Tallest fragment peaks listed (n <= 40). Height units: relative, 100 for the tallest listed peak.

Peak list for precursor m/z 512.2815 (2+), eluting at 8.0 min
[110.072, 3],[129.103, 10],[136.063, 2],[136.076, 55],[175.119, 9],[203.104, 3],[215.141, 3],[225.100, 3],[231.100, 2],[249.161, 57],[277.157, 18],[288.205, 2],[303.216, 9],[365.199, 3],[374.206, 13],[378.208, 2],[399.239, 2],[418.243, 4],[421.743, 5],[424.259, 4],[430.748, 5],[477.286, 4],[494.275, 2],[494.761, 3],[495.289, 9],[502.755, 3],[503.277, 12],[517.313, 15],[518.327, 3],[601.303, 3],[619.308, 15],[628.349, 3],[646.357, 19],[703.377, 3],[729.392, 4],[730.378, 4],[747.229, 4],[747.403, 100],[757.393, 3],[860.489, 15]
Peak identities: 747.403 is y6+ | 249.161 is a2+ | 136.076 is Imm-Y | 646.357 is y5+ | 277.157 is b2+ | 517.313 is y4+ | 860.489 is y7+ | 374.206 is y6++ | 503.277 is parent-H2O++ | 129.103 is y1-H2O+ | 303.216 is y2+ | 421.743 is y7-H2O++ | 430.748 is y7++ | 418.243 is y3+ | 729.392 is y6-H2O+ | 730.378 is y6-NH3+ | 365.199 is y6-H2O++ | 628.349 is y5-H2O+ | 203.104 is int. TE-CO | 215.141 is int. LT | 231.100 is int. TE | 378.208 is b3+
Peptide call: YLTEVDRK (confident)
Modifications: none
Elemental formula: C45H74N12O15
Explained intensity: 82%
Bonds covered: 6 of 7
Source protein: Redox-sensing transcriptional repressor Rex (rex, A0A8S0WKK6)
Residues the ladder does not order: R7-K8

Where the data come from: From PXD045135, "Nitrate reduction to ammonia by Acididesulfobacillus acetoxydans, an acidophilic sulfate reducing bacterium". The sample was prepared from Acididesulfobacillus acetoxydans. Protein cleavage by trypsin. Instrument = Orbitrap Exploris 480; fragmentation = HCD.